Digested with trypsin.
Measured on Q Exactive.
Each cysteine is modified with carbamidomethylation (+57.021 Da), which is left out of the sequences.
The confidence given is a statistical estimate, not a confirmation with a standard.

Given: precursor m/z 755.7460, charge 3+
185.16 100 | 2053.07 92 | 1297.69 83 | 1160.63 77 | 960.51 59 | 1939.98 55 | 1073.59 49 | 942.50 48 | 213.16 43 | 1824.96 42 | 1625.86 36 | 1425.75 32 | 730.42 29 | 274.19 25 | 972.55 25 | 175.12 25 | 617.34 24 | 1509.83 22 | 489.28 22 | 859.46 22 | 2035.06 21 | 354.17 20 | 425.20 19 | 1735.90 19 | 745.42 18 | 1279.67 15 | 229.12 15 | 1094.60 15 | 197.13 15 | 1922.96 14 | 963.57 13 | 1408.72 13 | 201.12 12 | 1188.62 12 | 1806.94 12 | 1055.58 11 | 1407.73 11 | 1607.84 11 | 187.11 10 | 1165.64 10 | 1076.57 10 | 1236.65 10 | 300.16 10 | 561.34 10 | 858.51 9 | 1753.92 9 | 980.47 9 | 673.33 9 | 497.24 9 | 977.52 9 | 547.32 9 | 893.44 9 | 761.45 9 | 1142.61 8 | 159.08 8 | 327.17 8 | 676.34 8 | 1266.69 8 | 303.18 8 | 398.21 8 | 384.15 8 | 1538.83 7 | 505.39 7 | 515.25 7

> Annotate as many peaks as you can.
175.12 -> y1+, 303.18 -> y2+, 489.28 -> y4+, 617.34 -> y5+, 730.42 -> y6+, 859.46 -> y7+, 960.51 -> y8+, 1073.59 -> y9+, 1160.63 -> y10+, 1297.69 -> y11+, 1425.75 -> y12+, 1538.83 -> y13+, 1625.86 -> y14+, 1753.92 -> y15+, 1824.96 -> y16+, 1939.98 -> y17+, 2053.07 -> y18+, 1076.57 -> y19++, 213.16 -> b2+, 942.50 -> y8-H2O+, 1055.58 -> y9-H2O+, 1142.61 -> y10-H2O+, 1279.67 -> y11-H2O+, 1407.73 -> y12-H2O+, 1408.72 -> y12-NH3+, 1607.84 -> y14-H2O+, 1735.90 -> y15-H2O+, 1806.94 -> y16-H2O+, 1922.96 -> y17-NH3+, 2035.06 -> y18-H2O+, 185.16 -> a2+, 187.11 -> internal SV, 201.12 -> internal SL, 229.12 -> internal ID

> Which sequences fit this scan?
LVIDAQSLQHSLTELQSVQR
ID confidence: 99%
Probable co-eluting peptide: QGENSLLFSVNPSESLVLSSR (3+), giving 561.34 -> y5+, 761.45 -> y7+, 977.52 -> y9+, 1188.62 -> y11+